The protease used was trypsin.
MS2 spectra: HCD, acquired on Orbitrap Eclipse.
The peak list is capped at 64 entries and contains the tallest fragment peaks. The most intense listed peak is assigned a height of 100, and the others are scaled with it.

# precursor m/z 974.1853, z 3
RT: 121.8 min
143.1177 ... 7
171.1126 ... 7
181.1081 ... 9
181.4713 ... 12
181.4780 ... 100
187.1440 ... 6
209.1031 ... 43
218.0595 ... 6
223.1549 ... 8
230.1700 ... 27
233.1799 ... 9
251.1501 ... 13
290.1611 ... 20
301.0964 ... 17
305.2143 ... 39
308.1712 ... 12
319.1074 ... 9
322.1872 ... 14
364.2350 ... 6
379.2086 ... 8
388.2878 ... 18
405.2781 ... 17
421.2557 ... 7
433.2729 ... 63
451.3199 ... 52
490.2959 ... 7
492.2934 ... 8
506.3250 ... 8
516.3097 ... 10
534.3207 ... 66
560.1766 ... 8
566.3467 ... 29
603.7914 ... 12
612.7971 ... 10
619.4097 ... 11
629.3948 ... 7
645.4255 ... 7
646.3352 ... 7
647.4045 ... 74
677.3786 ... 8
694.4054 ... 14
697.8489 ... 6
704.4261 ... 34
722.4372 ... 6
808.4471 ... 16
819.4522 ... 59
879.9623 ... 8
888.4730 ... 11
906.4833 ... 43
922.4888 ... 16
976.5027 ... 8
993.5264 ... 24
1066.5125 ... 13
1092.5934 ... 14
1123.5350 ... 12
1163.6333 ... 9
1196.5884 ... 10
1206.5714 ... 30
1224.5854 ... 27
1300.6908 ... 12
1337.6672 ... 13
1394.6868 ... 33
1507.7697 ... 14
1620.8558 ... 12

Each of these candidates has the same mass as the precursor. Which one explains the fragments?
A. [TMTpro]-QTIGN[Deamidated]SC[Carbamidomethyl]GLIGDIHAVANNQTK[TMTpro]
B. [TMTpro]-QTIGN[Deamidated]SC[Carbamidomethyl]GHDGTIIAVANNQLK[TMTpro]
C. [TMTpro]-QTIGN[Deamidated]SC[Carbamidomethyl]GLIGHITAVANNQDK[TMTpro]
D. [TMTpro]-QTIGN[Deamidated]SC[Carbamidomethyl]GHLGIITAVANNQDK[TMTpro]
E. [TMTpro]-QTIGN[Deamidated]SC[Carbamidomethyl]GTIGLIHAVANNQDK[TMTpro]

Option E. The b and y ions that match come to 9 for A, 9 for B, 16 for C, 16 for D and 22 for E.

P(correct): 99%
Labelled peaks: 143.1177 internal IG-CO, 171.1126 internal IG, 181.1081 internal HA-CO, 209.1031 internal HA, 218.0595 internal C[Carbamidomethyl]G, 223.1549 internal IH-CO, 251.1501 internal IH, 301.0964 internal C[Carbamidomethyl]GT-H2O, 305.2143 tag ion, 308.1712 internal HAV, 319.1074 internal C[Carbamidomethyl]GT, 322.1872 internal IHA, 364.2350 internal LIH, 379.2086 internal HAVA, 405.2781 a(1)+, 421.2557 internal GLIH, 433.2729 b(1)+, 451.3199 y(1)+, 506.3250 a(2)+, 516.3097 b(2)-H2O+, 534.3207 b(2)+, 566.3467 y(2)+, 619.4097 a(3)+, 629.3948 b(3)-H2O+, 647.4045 b(3)+, 677.3786 y(3)-NH3+, 694.4054 y(3)+, 704.4261 b(4)+, 808.4471 y(4)+, 819.4522 b(5)+, 888.4730 b(6)-H2O+, 906.4833 b(6)+, 922.4888 y(5)+, 976.5027 y(6)-NH3+, 993.5264 y(6)+, 1066.5125 b(7)+, 1092.5934 y(7)+, 1123.5350 b(8)+, 1163.6333 y(8)+, 1196.5884 a(9)+, 1206.5714 b(9)-H2O+, 1224.5854 b(9)+, 1300.6908 y(9)+, 1337.6672 b(10)+, 1394.6868 b(11)+, 1507.7697 b(12)+, 1620.8558 b(13)+